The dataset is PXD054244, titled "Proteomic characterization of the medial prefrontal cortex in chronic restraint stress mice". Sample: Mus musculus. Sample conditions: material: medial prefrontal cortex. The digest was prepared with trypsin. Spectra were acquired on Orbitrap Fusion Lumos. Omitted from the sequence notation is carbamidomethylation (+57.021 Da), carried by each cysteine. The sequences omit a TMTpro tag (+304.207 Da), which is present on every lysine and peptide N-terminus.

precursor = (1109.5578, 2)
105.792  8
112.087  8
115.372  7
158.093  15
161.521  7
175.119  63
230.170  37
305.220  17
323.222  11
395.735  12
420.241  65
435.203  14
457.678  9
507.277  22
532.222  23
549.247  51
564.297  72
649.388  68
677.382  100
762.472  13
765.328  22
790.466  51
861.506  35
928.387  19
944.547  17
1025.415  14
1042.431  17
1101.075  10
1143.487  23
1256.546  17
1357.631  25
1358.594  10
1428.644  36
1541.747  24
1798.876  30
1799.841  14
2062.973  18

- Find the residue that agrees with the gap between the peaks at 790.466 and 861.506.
  Gap: 71.040 | Match: alanine (A) | Residue mass: 71.037

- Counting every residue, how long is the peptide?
  17 amino acid residues.

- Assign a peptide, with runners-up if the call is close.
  {"DSGIIATLTNYSENMER": "99%"}

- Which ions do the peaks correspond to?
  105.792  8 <unassigned>
112.087  8 <imm(R-NH3)>
115.372  7 <unassigned>
158.093  15 <y1-NH3>
161.521  7 <unassigned>
175.119  63 <y1>
230.170  37 <unassigned>
305.220  17 <unassigned>
323.222  11 <unassigned>
395.735  12 <unassigned>
420.241  65 <b1>
435.203  14 <y3>
457.678  9 <unassigned>
507.277  22 <b2>
532.222  23 <y4-NH3>
549.247  51 <y4>
564.297  72 <b3>
649.388  68 <a4>
677.382  100 <b4>
762.472  13 <a5>
765.328  22 <y6>
790.466  51 <b5>
861.506  35 <b6>
928.387  19 <y7>
944.547  17 <b7-H2O>
1025.415  14 <y8-NH3>
1042.431  17 <y8>
1101.075  10 <unassigned>
1143.487  23 <y9>
1256.546  17 <y10>
1357.631  25 <y11>
1358.594  10 <unassigned>
1428.644  36 <y12>
1541.747  24 <y13>
1798.876  30 <y16>
1799.841  14 <unassigned>
2062.973  18 <unassigned>

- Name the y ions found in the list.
  y1, y3, y4, y6, y7, y8, y9, y10, y11, y12, y13 and y16.

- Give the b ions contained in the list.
  b1, b2, b3, b4, b5 and b6.

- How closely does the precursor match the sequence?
  Compared with the calculated m/z (1109.5527), the error amounts to +4.6 ppm.